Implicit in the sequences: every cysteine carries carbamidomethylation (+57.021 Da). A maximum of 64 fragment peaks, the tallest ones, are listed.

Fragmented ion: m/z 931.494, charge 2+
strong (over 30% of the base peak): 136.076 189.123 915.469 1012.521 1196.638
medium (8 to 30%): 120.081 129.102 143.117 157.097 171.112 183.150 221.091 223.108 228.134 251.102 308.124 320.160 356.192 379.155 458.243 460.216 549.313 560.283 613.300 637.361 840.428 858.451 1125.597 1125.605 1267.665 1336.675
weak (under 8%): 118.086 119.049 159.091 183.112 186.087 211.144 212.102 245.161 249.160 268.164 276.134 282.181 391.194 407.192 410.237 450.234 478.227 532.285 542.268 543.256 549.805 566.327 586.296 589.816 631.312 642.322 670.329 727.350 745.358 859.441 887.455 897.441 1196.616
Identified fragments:
| m/z | ion |
|---|---|
| 118.086 | y1 +V |
| 189.123 | y2 +A |
| 171.112 | b2 +AV |
| 228.134 | b3 +G |
| 356.192 | b4 +Q |
| 560.283 | b6 +GF |
| 631.312 | b7 +A |
| 745.358 | b9 +GG |
| 858.451 | b10 +L |
| 915.469 | b11 +G |
| 1012.521 | b12 +P |
| 1125.605 | b13 +L |
| 1196.638 | b14 +A |
| 1267.665 | b15 +A |
| 542.268 | b6-H2O |
| 543.256 | b6-NH3 |
| 670.329 | b8-H2O |
| 727.350 | b9-H2O |
| 840.428 | b10-H2O |
| 143.117 | a2 |
| 532.285 | a6 |
| 129.102 | int VG-CO |
| 157.097 | int VG |
| 183.150 | int PL-CO |
| 186.087 | int GQ |
| 211.144 | int PL |
| 221.091 | int YG |
| 223.108 | int SY-CO |
| 251.102 | int SY |
| 268.164 | int LGP |
| 276.134 | int GFA |
| 282.181 | int PLA |
| 308.124 | int SYG |
| 320.160 | int YGV |
| 391.194 | int YGVA |
| 407.192 | int SYGV |
| 120.081 | immonium F |
| 136.076 | immonium Y |
Best candidate: AVGQGFAGGLGPLAASYGVAV
Certainty: firm
Theoretical neutral mass: 1860.9734 Da
Bond coverage: 14 of 20
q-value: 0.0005
Observed mass: 1860.973 Da

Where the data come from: Enzymatic digestion was performed using trypsin. Note that the instrument was Q Exactive. Fragments with a clear isotope pattern were recalculated as singly charged ions.